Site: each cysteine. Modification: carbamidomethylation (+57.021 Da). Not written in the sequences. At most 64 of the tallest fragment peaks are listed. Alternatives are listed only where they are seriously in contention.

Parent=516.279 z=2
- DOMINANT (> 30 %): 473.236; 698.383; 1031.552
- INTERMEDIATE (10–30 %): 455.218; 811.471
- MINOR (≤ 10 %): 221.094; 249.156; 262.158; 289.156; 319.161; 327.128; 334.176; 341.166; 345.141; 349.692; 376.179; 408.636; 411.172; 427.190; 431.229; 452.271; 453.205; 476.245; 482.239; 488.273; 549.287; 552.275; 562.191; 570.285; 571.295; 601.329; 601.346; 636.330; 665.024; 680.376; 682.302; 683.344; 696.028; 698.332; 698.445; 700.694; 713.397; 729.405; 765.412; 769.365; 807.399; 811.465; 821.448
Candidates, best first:
- GYIPKPGGDK (confidence 99%)
Molecular formula: C47H74N12O14
Theoretical neutral mass: 1030.5447 Da
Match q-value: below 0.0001
Measured neutral mass: 1030.543 Da
Identified fragments: 221.094: b2 | 319.161: y3 | 327.128: PGGD internal | 334.176: b3 | 349.692: y7^2+ | 376.179: y4 | 431.229: b4 | 473.236: y5 | 552.275: PKPGGD internal | 601.329: y6 | 680.376: y7-H2O | 698.383: y7 | 713.397: b7 | 811.465: y8 | 1031.552: parent

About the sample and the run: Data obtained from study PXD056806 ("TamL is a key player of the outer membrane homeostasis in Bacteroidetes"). Origin (species): Flavobacterium johnsoniae. Recorded for this sample: medium: CYE medium. The digest was prepared with trypsin. Mass spectrometer used: timsTOF Pro.